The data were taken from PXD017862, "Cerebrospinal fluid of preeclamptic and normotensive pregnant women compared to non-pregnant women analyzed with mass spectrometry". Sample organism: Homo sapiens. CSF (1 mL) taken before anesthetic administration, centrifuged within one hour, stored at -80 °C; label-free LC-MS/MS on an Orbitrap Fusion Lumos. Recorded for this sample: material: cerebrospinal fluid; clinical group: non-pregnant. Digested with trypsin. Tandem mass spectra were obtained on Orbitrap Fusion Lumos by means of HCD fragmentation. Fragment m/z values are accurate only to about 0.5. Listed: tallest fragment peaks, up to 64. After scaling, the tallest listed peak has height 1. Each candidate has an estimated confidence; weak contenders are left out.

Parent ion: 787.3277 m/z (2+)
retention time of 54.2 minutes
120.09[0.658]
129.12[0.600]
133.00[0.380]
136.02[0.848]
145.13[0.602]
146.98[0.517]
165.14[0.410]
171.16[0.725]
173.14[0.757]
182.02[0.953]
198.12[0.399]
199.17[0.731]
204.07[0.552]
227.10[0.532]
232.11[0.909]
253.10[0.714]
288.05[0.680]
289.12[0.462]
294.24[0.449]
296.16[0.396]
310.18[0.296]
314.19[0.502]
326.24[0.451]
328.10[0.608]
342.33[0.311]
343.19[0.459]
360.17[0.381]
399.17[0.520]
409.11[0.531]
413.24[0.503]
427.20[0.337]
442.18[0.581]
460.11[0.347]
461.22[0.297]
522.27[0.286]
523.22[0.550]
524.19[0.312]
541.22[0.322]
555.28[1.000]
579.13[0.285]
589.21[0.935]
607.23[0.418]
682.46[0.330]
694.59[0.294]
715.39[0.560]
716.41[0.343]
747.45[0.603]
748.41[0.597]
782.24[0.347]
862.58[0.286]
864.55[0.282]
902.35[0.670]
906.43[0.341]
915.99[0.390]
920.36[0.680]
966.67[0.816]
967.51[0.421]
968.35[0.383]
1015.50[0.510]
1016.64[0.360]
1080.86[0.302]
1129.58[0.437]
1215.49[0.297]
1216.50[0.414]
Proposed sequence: TADGDFPDTIQC[Carbamidomethyl]AY
Assignment confidence: confident
PTMs: carbamidomethylation on C12 | Bonds covered: 9 of 13 | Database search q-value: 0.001 | Source protein: Kallikrein-6 (KLK6, Q92876) | Residues: 146-159 | Taxon: Homo sapiens | Neutral mass: 1572.641 Da | Specificity: one end was not made by the enzyme | Residues whose order the peaks leave open: T1-A2, G4-D5, P7-T9
Marked peaks: y1 182.02 | y2 253.10 | y3 413.24 | y4 541.22 | b2 173.14 | b3 288.05 | b5 460.11 | b6 607.23 | b9 920.36 | y4-18 523.22 | b5-18 442.18 | b6-18 589.21 | b9-18 902.35 | a2 145.13 | a6 579.13 | imm. F 120.09 | imm. Y 136.02